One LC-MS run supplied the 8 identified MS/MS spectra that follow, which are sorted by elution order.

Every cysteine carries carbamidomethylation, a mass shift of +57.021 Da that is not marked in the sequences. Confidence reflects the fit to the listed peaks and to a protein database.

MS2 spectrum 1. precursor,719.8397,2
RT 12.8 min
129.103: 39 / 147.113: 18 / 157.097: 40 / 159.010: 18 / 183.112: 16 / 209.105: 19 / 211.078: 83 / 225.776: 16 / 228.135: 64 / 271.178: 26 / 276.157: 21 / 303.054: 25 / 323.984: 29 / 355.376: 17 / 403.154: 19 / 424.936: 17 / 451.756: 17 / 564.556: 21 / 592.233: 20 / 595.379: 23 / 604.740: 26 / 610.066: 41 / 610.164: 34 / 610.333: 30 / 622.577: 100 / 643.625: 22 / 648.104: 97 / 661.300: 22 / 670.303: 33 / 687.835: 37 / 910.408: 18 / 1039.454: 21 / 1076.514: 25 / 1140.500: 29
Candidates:
#1 VGAATETEM[Oxidation]KEEK (high)
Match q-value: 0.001; Order not fixed by the main ion series: T7-E11
Peak annotations:
- a2, 129.103
- y1, 147.113
- b2, 157.097
- b3, 228.135
- y2, 276.157
- y12-H2O(2+), 661.300
- y12(2+), 670.303
- y7, 910.408
- y8, 1039.454
- y9-CH4SO, 1076.514
- y9, 1140.500

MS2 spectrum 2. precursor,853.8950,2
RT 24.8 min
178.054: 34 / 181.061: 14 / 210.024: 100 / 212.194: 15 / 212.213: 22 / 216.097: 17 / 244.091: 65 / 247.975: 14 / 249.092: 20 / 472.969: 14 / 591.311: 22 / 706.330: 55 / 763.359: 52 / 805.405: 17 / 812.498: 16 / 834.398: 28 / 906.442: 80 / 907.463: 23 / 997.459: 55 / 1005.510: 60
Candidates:
#1 NETNDQVTVDSANATK (fairly high)
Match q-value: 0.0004; Order not fixed by the main ion series: N1-E2, T3-Q6, S11-K16
Peak annotations:
- a2, 216.097
- b2, 244.091
- y6, 591.311
- y7, 706.330
- y8, 805.405
- y9, 906.442
- y10, 1005.510

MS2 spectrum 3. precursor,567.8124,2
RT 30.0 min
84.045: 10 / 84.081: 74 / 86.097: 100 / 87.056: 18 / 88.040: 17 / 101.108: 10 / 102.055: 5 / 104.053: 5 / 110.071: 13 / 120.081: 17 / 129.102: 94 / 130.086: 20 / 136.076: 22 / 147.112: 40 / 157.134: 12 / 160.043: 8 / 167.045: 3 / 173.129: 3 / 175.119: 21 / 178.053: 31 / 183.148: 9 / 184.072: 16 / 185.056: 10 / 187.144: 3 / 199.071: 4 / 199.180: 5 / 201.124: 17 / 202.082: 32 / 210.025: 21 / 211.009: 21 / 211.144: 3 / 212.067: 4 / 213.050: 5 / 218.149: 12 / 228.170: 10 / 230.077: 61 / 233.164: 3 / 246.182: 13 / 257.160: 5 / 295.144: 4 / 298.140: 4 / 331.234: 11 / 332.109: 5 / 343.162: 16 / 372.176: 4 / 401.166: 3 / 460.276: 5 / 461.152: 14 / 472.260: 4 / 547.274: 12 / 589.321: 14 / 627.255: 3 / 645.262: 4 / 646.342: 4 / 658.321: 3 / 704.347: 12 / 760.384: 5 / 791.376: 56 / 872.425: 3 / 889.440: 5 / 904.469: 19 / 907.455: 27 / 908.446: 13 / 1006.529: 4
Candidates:
#1 KVFNVGDEVK (high)
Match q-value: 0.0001; Order not fixed by the main ion series: F3-N4, G6-D7
Peak annotations:
- E-H2O immonium, 84.045
- K-NH3 immonium, 84.081
- N immonium, 87.056
- D immonium, 88.040
- a1, 101.108
- E immonium, 102.055
- F immonium, 120.081
- y1-H2O, 129.102
- y1-NH3, 130.086
- y1, 147.112
- b2-NH3, 211.144
- b2, 228.170
- y2, 246.182
- y7-NH3(2+), 372.176
- b4-NH3, 472.260
- y5, 547.274
- y6, 646.342
- b7, 760.384
- b8-NH3, 872.425
- b8, 889.440
- y8, 907.455
- y9, 1006.529

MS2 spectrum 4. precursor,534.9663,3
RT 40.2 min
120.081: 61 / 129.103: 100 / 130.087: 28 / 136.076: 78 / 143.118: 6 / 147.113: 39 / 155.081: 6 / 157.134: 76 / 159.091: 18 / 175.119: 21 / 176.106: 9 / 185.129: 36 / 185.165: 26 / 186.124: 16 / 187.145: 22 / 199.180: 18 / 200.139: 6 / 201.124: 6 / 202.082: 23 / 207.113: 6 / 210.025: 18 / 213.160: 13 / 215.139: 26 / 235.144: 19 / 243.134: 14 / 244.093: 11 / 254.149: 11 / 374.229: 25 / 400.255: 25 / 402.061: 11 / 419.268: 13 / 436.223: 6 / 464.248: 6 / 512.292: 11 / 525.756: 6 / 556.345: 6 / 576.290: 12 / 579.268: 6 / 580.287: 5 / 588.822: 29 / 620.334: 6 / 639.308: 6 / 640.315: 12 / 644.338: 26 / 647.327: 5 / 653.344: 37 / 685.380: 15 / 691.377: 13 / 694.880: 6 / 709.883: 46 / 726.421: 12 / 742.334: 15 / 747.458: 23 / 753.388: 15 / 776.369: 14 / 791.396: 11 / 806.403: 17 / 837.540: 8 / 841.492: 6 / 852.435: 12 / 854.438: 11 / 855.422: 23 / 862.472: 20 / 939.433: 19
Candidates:
#1 ALLEADKDYRPALK (fairly high)
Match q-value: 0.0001; Order not fixed by the main ion series: A1-L2, A5-K7, Y9-L13
Peak annotations:
- y1-H2O, 129.103
- y1-NH3, 130.087
- Y immonium, 136.076
- y1, 147.113
- a2, 157.134
- b2, 185.129
- y6(2+), 374.229
- y10(2+), 588.822
- y11-H2O(2+), 644.338
- y11(2+), 653.344
- y12(2+), 709.883
- y6, 747.458
- y7, 862.472

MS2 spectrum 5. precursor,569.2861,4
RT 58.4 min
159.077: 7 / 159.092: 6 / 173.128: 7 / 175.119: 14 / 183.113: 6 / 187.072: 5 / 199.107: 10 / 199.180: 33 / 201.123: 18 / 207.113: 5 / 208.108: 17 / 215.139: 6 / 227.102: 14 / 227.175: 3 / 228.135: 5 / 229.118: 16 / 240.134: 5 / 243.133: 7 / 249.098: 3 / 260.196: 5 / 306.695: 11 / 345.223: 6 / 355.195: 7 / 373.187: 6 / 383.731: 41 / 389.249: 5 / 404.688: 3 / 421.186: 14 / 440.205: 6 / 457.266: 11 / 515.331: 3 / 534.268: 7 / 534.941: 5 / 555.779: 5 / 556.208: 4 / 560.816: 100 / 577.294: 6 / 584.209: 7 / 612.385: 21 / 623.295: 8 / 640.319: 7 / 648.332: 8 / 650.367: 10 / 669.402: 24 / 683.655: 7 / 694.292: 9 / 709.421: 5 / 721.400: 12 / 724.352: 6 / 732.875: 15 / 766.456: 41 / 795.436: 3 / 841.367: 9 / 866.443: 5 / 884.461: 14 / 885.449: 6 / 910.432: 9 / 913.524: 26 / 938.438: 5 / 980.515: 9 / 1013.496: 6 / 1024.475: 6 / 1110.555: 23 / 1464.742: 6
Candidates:
#1 LIDAMEHPEKPEYANFTIR (high)
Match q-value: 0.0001; Order not fixed by the main ion series: D3-H7, P8-K10, N15-F16, T17-I18
Peak annotations:
- y1, 175.119
- a2, 199.180
- b2, 227.175
- PEK internal, 355.195
- y3, 389.249
- y9(2+), 555.779
- y5, 650.367
- y6, 721.400
- y12(2+), 732.875
- y7-H2O, 866.443
- y7, 884.461
- y8, 1013.496
- y17(2+), 1024.475
- y9, 1110.555
- y12, 1464.742
Another precursor seems to contribute: QPFPGPGLGIR (2+, m/z 569.82): y3 345.223, b3 373.187, y5 515.331, y6 612.385, y7 669.402, y8 766.456, y9 913.524

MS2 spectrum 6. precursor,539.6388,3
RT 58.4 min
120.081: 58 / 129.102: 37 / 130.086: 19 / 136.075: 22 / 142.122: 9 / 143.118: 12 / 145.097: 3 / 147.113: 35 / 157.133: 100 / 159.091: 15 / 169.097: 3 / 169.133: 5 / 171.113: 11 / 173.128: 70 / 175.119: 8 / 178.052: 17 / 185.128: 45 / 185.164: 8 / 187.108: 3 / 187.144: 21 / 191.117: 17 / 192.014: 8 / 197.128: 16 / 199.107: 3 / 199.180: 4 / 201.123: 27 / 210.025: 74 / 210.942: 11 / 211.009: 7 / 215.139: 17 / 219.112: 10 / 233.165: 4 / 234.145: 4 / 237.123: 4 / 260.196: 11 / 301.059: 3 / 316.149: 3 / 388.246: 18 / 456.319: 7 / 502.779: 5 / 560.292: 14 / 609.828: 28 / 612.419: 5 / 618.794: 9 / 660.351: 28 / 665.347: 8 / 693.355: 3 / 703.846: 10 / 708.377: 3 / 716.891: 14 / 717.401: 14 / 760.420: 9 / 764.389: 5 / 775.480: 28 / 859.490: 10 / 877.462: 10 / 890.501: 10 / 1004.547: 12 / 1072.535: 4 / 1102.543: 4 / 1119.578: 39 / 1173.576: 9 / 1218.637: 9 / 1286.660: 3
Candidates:
#1 ALLTVDNDYRPVLK (high)
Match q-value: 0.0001; Order not fixed by the main ion series: A1-L2, P11-V12
Peak annotations:
- y1-H2O, 129.102
- y1-NH3, 130.086
- Y immonium, 136.075
- y1, 147.113
- a2, 157.133
- PV-CO internal, 169.133
- TV-CO internal, 173.128
- b2, 185.128
- LT-CO internal, 187.144
- PV internal, 197.128
- TV internal, 201.123
- LT internal, 215.139
- y2, 260.196
- TVD internal, 316.149
- y6(2+), 388.246
- y4, 456.319
- y8(2+), 502.779
- y9(2+), 560.292
- y10(2+), 609.828
- y5, 612.419
- y11(2+), 660.351
- y12-NH3(2+), 708.377
- y12(2+), 716.891
- y6, 775.480
- y7, 890.501
- y8, 1004.547
- y9-NH3, 1102.543
- y9, 1119.578
- y10, 1218.637

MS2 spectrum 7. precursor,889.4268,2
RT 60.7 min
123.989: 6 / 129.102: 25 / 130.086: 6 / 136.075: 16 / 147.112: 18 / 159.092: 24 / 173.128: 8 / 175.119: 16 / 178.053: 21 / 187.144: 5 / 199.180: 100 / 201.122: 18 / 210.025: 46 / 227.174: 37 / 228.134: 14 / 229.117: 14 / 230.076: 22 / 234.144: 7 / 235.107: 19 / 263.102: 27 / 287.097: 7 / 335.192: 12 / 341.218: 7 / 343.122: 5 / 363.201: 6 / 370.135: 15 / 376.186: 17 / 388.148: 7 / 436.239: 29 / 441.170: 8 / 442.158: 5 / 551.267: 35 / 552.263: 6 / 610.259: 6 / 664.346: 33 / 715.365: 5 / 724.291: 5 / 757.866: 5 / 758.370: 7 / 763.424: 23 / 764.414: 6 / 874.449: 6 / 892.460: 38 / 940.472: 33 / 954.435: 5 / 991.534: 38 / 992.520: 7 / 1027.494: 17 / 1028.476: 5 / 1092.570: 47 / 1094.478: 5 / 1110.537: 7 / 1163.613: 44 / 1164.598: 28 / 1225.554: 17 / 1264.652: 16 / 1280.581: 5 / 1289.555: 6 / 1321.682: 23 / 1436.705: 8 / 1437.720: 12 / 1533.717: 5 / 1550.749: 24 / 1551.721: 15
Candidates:
#1 DFLLDM[Oxidation]SPAGGQAHFR (fairly high)
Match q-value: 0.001; Order not fixed by the main ion series: D1-F2, D5-M6, P8-G10, G11-F15
Peak annotations:
- y1, 175.119
- a2, 235.107
- b2, 263.102
- b3, 376.186
- y6, 715.365
- y14(2+), 758.370
- y9, 940.472
- y10, 1027.494
- y11-CH4SO, 1110.537
- y12, 1289.555
Another precursor seems to contribute: LINDGTATVEVLDTTSK (2+, m/z 888.97): y1 147.112, b2 227.174, y2 234.144, y3 335.192, b3 341.218, y4 436.239, y5 551.267, y6 664.346, y8 892.460, y9 991.534, y10 1092.570, y11 1163.613, y12 1264.652, y13 1321.682, y14 1436.705, y15 1550.749

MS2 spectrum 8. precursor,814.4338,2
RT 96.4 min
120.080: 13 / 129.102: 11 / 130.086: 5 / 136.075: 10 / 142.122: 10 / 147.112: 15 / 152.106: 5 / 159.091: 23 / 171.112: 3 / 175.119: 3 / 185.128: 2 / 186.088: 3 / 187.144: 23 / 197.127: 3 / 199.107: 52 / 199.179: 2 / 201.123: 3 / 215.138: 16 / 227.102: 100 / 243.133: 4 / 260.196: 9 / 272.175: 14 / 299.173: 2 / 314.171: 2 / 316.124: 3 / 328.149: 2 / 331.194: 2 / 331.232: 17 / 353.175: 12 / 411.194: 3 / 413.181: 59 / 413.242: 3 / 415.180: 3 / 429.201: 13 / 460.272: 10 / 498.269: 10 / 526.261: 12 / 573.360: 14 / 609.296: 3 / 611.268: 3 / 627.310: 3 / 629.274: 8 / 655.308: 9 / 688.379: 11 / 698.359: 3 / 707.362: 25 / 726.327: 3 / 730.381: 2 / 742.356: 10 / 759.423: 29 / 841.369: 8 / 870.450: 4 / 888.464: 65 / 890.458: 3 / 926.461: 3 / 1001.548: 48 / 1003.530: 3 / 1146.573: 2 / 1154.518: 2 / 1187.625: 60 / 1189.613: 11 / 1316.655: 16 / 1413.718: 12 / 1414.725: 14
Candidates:
#1 LTPEWIEADLEALK (high)
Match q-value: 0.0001; Order not fixed by the main ion series: L1-T2
Peak annotations:
- y1-H2O, 129.102
- y1-NH3, 130.086
- y1, 147.112
- W immonium, 159.091
- TP-CO internal, 171.112
- AL internal, 185.128
- a2, 187.144
- b2-H2O, 197.127
- TP internal, 199.107
- b2, 215.138
- PE internal, 227.102
- IE internal, 243.133
- y2, 260.196
- IEA internal, 314.171
- TPE internal, 328.149
- y3, 331.232
- PEW internal, 413.181
- y4, 460.272
- PEWI internal, 526.261
- y5, 573.360
- b5-H2O, 609.296
- b5, 627.310
- PEWIE internal, 655.308
- y6, 688.379
- y12-H2O(2+), 698.359
- y12(2+), 707.362
- y7, 759.423
- y8-H2O, 870.450
- y8, 888.464
- y9, 1001.548
- y10, 1187.625
- y11, 1316.655
- y12, 1413.718
- y12 iso1, 1414.725

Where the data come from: The protein sample was treated with trypsin for digestion. Mass spectrometer: Q Exactive HF.